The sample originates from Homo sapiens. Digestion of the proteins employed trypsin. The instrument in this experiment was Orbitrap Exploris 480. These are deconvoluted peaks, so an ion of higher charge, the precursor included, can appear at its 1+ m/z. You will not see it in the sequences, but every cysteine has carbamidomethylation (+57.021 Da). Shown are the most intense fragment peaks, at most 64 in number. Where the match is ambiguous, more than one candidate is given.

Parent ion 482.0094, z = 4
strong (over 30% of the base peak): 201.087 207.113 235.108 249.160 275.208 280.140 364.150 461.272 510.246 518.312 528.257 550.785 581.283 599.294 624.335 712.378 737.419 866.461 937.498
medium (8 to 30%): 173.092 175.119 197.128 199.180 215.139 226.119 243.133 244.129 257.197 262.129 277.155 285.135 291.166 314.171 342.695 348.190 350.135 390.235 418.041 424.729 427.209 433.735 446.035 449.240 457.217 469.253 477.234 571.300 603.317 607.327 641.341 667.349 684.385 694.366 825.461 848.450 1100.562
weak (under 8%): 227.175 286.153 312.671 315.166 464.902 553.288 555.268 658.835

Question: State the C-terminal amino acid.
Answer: Residue: lysine (K).

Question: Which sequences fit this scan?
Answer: AAHFTALLYAEIYADKK
Match confidence: 0.99

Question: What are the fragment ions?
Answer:
internal-TA	173.092
internal-LL-CO	199.180
internal-AE	201.087
internal-YA-CO	207.113
internal-EI-CO	215.139
internal-LL	227.175
internal-YA	235.108
internal-EI	243.133
internal-DK	244.129
internal-LY-CO	249.160
y2-H2O	257.197
b3-H2O	262.129
y2	275.208
internal-LY	277.155
b3	280.140
internal-HF	285.135
y5(2+)	312.671
internal-AEI	314.171
internal-ADK	315.166
internal-LYA	348.190
internal-YAD	350.135
internal-YAE	364.150
y3	390.235
y7-H2O(2+)	424.729
b4	427.209
y7(2+)	433.735
internal-AHFT	457.217
y4	461.272
y8(2+)	469.253
internal-LYAE	477.234
b5-H2O	510.246
b5	528.257
y9(2+)	550.785
a6	571.300
b6-H2O	581.283
b6	599.294
y10(2+)	607.327
y5	624.335
a7	684.385
b7-H2O	694.366
b7	712.378
y6	737.419
b8	825.461
y7-H2O	848.450
y7	866.461
y8	937.498
y9	1100.562

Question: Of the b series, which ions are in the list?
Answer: b3, b4, b5, b6, b7 and b8.